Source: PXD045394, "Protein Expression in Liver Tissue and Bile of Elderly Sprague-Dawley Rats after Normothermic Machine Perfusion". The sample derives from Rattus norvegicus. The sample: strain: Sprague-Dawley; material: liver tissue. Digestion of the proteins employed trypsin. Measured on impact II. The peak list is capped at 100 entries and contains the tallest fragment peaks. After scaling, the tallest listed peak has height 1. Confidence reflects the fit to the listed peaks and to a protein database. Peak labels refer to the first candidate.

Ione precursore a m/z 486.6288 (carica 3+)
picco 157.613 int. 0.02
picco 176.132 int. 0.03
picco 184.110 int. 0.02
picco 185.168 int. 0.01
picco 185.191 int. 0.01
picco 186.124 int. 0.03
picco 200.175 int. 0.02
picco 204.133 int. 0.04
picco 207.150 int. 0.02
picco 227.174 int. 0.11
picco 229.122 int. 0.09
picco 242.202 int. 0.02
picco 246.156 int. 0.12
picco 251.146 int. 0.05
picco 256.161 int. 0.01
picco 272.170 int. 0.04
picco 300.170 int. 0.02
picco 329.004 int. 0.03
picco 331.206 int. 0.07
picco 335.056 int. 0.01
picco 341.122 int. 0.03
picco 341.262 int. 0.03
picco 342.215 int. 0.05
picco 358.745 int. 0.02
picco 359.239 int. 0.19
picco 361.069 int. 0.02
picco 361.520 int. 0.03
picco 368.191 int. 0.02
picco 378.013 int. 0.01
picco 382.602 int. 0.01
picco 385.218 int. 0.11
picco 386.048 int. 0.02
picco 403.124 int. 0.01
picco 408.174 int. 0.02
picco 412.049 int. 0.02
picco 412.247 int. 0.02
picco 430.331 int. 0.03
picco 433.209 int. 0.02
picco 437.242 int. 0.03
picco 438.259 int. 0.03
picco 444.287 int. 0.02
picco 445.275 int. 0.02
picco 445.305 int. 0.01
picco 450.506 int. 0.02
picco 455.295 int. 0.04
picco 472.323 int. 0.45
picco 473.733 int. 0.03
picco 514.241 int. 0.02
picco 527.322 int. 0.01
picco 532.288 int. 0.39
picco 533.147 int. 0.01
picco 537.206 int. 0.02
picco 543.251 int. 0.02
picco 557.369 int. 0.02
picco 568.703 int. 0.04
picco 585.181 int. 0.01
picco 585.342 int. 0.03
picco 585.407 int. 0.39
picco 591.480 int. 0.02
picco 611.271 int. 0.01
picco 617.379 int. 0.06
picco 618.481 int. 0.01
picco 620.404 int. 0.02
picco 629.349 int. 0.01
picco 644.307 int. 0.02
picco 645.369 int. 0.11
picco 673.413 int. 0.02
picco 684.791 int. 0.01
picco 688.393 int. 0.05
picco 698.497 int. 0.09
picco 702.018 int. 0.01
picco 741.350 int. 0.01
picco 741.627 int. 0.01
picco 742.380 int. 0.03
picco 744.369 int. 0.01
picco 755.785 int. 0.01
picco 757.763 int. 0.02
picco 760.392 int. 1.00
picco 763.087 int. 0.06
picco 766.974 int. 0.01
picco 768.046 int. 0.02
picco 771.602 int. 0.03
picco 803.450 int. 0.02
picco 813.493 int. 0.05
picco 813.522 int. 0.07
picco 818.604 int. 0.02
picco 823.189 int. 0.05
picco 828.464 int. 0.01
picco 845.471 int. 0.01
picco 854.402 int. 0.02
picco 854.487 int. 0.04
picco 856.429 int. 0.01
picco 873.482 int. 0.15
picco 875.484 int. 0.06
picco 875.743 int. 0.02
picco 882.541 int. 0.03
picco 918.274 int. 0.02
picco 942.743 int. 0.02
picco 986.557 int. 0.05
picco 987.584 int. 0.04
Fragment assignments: 246.156 [y2 +AR], 359.239 [y3 +L], 472.323 [y4 +L], 585.407 [y5 +L], 698.497 [y6 +I], 813.522 [y7 +D], 385.218 [b3 +RLD], 532.288 [b4 +F], 645.369 [b5 +L], 760.392 [b6 +D], 873.482 [b7 +I], 437.242 [b7^2+], 986.557 [b8 +L], 342.215 [y3-17], 455.295 [y4-17], 368.191 [b3-17], 184.110 [b3-18^2+], 742.380 [b6-18], 242.202 [a2], 617.379 [a5], 227.174 [int(IL)]
Possible peptides: {"RLDFLDILLLAR": "99%"}
Elemental formula: C68H116N18O17 | Calculated mass: 1456.8766 Da | Mass error: -8.2 ppm | Share of listed intensity explained: 64% | Bond coverage: 8 of 11 | Observed mass: 1456.865 Da | Order not fixed by the main ion series: R1-D3, A11-R12